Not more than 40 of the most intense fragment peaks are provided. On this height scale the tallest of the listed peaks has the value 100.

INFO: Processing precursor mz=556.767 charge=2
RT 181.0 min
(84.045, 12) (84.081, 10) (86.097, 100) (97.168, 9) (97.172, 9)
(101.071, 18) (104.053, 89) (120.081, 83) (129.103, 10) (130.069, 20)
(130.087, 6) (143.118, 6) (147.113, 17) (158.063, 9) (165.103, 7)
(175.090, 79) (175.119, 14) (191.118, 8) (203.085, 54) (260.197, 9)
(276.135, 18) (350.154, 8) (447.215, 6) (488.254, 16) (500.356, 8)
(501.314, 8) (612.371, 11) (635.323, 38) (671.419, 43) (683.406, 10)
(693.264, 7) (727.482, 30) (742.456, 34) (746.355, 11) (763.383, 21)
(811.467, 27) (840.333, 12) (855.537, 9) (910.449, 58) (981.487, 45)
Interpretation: MAFQFC[+125.0477]LK (confidence 0.99)
Backbone bonds with an ion: 7 of 7
Species: Drosophila melanogaster
Order not shown by the fragments: none
Peak identities: 86.097 immonium L/I | 104.053 immonium M | 120.081 immonium F | 175.090 a2 | 910.449 y6 | 203.085 b2 | 981.487 y7 | 635.323 y4 | 763.383 y5 | 276.135 FQ internal | 101.071 immonium Q | 147.113 y1 | 488.254 y3 | 84.045 immonium Q-NH3 | 746.355 y5-NH3 | 84.081 immonium K-NH3 | 129.103 y1-H2O | 260.197 y2 | 350.154 b3 | 130.087 y1-NH3 | 447.215 y6-NH3^2

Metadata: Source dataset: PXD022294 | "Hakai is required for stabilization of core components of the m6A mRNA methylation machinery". Sample species: Drosophila melanogaster. Conditions of this sample: strain: S2R+; material: cells; genotype: control knockdown (lacZ dsRNA). Digestion of the proteins employed trypsin. Peptides were fragmented with HCD and the spectra were recorded on Q Exactive Plus.